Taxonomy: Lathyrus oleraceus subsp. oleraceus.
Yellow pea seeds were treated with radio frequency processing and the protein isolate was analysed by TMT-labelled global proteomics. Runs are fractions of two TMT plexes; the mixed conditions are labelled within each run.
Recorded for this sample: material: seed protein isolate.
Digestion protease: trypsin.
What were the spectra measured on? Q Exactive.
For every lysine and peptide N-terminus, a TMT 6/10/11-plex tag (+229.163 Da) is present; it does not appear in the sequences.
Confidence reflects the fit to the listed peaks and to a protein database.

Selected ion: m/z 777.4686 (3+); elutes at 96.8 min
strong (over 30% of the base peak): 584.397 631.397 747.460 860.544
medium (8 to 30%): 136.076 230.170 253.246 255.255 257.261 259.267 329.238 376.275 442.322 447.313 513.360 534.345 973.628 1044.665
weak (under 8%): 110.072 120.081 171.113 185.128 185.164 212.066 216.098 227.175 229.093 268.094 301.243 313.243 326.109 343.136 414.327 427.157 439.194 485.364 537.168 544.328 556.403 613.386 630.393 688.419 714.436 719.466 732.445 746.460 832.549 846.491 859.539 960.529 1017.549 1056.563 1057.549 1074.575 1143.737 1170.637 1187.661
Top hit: VIAAYLLAVLGGNNTPSAK (very strong, 99%)
Theoretical neutral mass: 2329.3775 Da; Precursor error: +2.8 ppm; Explained intensity: 85%; Bond coverage: 18 of 18; Protein match: Uncharacterized protein (KIW84_062186, A0A9D5A5H5); Species: Pisum sativum; Order not fixed by the main ion series: none
Fragment annotation:
376.275 → y1
447.313 → y2
534.345 → y3
631.397 → y4
732.445 → y5
846.491 → y6
960.529 → y7
1017.549 → y8
1074.575 → y9
1187.661 → y10
329.238 → b1
442.322 → b2
513.360 → b3
584.397 → b4
747.460 → b5
860.544 → b6
973.628 → b7
1044.665 → b8
1143.737 → b9
613.386 → y4-H2O
714.436 → y5-H2O
1056.563 → y9-H2O
1057.549 → y9-NH3
1170.637 → y10-NH3
301.243 → a1
414.327 → a2
485.364 → a3
556.403 → a4
719.466 → a5
832.549 → a6
171.113 → int. AV
185.128 → int. IA
216.098 → int. NT
227.175 → int. LL
229.093 → int. NN
343.136 → int. GGNN
136.076 → imm Y
230.170 → whole tag